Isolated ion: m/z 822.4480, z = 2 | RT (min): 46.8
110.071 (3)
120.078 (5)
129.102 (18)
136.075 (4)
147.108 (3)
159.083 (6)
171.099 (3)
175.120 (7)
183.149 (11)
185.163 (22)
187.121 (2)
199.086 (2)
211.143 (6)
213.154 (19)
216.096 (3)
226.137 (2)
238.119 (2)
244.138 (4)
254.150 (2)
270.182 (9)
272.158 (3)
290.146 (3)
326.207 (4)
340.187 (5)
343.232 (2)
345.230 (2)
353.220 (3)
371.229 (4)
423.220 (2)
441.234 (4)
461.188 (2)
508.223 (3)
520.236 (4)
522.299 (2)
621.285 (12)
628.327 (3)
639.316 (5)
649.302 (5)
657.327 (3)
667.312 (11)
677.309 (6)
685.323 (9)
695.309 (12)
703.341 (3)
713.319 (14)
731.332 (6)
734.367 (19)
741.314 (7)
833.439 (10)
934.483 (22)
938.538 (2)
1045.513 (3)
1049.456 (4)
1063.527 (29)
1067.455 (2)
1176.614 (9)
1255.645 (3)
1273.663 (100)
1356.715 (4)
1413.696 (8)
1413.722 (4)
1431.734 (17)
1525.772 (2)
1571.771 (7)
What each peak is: 175.120 -> y1; 183.149 -> internal PI-28; 185.163 -> a2; 211.143 -> internal PI; 254.150 -> internal LGT-18; 270.182 -> b3; 272.158 -> internal LGT; 290.146 -> y2; 340.187 -> internal PIE; 343.232 -> a4; 353.220 -> b4-18; 371.229 -> b4; 441.234 -> internal TPIE; 520.236 -> y4; 621.285 -> y5; 628.327 -> y11-18^2; 734.367 -> y6; 833.439 -> y7; 934.483 -> y8; 1045.513 -> y9-18; 1063.527 -> y9; 1176.614 -> y10; 1255.645 -> y11-18; 1273.663 -> y11; 1413.722 -> y13-18; 1431.734 -> y13
Candidate sequences:
- VLGTPIETVITTEDR (99%)
Mods: none
Formula: C71H122N18O26
Explained intensity: 61%
Stretches of unproven order: V1-L2, T12-E13

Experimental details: Digested with trypsin.